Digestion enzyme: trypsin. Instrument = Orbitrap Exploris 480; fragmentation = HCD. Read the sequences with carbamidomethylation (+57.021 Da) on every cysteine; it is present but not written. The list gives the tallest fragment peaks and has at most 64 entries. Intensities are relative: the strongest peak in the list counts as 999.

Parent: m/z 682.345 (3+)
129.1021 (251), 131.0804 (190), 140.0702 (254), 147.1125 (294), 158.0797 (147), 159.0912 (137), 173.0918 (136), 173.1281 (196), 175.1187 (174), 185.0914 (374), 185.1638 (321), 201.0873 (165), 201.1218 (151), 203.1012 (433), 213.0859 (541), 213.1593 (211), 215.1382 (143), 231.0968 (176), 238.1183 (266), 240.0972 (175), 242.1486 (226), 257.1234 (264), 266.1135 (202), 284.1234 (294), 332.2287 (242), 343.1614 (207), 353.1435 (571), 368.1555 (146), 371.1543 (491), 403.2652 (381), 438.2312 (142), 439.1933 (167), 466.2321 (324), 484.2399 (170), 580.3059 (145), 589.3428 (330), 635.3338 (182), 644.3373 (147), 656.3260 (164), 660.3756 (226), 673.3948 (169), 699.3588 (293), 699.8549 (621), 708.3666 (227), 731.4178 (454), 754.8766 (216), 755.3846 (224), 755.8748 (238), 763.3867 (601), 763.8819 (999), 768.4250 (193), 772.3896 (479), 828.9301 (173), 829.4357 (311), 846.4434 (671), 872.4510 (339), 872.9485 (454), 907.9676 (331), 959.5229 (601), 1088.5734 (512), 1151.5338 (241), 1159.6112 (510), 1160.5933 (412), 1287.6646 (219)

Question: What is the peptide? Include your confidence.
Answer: ETASLQQQAELDAAWAGKK
Confidence: 99%
Lower-ranked matches: -

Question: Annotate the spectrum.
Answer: 147.1125 y(1), 332.2287 y(3), 403.2652 y(4), 589.3428 y(5), 660.3756 y(6), 731.4178 y(7), 846.4434 y(8), 959.5229 y(9), 1088.5734 y(10), 1159.6112 y(11), 580.3059 y(11)²⁺, 1287.6646 y(12), 644.3373 y(12)²⁺, 708.3666 y(13)²⁺, 772.3896 y(14)²⁺, 828.9301 y(15)²⁺, 872.4510 y(16)²⁺, 907.9676 y(17)²⁺, 231.0968 b(2), 129.1021 y(1)-H2O, 635.3338 y(12)-H2O²⁺, 699.3588 y(13)-H2O²⁺, 699.8549 y(13)-NH3²⁺, 763.3867 y(14)-H2O²⁺, 763.8819 y(14)-NH3²⁺, 213.0859 b(2)-H2O, 284.1234 b(3)-H2O, 371.1543 b(4)-H2O, 484.2399 b(5)-H2O, 203.1012 a(2), 173.0918 TA internal, 173.1281 SL-CO internal, 201.0873 AE internal, 201.1218 SL internal, 242.1486 LQ internal, 257.1234 QQ internal, 159.0912 immonium W, 829.4357 y(15)²⁺ 13C, 872.9485 y(16)²⁺ 13C

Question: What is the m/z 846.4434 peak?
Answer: Peak at m/z 846.4434, assigned y(8): the last 8 residues (DAAWAGKK), charge 1+.

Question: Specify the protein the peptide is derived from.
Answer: GYF domain-containing protein gyf-1 (gyf-1, Q09237), residues 750 to 768.